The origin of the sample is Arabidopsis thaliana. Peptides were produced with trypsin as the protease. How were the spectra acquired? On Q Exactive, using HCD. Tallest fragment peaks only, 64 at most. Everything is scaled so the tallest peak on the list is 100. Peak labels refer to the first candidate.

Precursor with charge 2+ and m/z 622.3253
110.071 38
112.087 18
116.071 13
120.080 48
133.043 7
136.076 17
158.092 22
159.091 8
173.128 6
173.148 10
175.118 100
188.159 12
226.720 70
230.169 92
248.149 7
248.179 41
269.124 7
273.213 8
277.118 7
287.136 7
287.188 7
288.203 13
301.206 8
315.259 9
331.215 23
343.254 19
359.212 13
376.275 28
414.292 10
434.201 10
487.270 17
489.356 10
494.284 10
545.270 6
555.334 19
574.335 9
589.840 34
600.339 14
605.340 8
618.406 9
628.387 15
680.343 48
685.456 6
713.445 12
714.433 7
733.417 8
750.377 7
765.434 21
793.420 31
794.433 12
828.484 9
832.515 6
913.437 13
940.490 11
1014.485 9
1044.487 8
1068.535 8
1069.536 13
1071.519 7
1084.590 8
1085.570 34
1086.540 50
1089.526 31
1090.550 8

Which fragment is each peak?
175.12 y1; 750.38 y6; 913.44 y7; 331.22 b1; 494.28 b2; 680.34 b4; 793.42 b5; 940.49 b6; 1069.54 b7; 158.09 y1-NH3; 287.14 y2-NH3; 434.20 y3-NH3; 765.43 a5; 112.09 R-NH3 immonium; 120.08 F immonium; 136.08 Y immonium; 230.17 intact tag; 794.43 b5 iso1

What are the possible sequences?
[TMT6plex]-TYEGLFER, 99%

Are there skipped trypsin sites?
No, none.